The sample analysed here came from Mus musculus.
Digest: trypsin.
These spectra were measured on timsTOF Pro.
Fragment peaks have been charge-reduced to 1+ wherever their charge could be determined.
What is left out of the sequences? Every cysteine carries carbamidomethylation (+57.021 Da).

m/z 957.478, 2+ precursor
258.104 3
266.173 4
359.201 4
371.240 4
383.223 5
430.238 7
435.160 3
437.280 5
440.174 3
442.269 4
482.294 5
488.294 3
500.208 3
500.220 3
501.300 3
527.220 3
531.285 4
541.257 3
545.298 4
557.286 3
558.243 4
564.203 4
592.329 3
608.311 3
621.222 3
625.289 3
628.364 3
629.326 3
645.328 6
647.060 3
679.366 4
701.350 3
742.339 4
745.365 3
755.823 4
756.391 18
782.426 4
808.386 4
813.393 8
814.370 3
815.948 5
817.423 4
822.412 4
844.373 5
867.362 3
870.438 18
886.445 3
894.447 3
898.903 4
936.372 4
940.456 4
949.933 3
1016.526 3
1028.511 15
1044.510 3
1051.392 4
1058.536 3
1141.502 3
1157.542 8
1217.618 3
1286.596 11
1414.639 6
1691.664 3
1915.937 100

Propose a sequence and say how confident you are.
ISVSLQEEASGGPQTASPR
Assignment confidence: very high, 99%

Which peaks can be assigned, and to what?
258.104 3 ?
266.173 4 ?
359.201 4 y3
371.240 4 ?
383.223 5 ?
430.238 7 y4
435.160 3 ?
437.280 5 ?
440.174 3 ?
442.269 4 ?
482.294 5 b5-H2O
488.294 3 ?
500.208 3 ?
500.220 3 ?
501.300 3 ?
527.220 3 ?
531.285 4 y5
541.257 3 ?
545.298 4 ?
557.286 3 ?
558.243 4 ?
564.203 4 ?
592.329 3 ?
608.311 3 ?
621.222 3 ?
625.289 3 ?
628.364 3 b6
629.326 3 ?
645.328 6 ?
647.060 3 ?
679.366 4 ?
701.350 3 ?
742.339 4 ?
745.365 3 ?
755.823 4 ?
756.391 18 y7
782.426 4 ?
808.386 4 ?
813.393 8 ?
814.370 3 ?
815.948 5 ?
817.423 4 ?
822.412 4 ?
844.373 5 ?
867.362 3 ?
870.438 18 y9
886.445 3 b8
894.447 3 ?
898.903 4 ?
936.372 4 ?
940.456 4 b9-NH3
949.933 3 ?
1016.526 3 ?
1028.511 15 y11
1044.510 3 b10
1051.392 4 ?
1058.536 3 ?
1141.502 3 ?
1157.542 8 y12
1217.618 3 ?
1286.596 11 y13
1414.639 6 y14
1691.664 3 ?
1915.937 100 ?

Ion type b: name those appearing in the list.
b6, b8 and b10.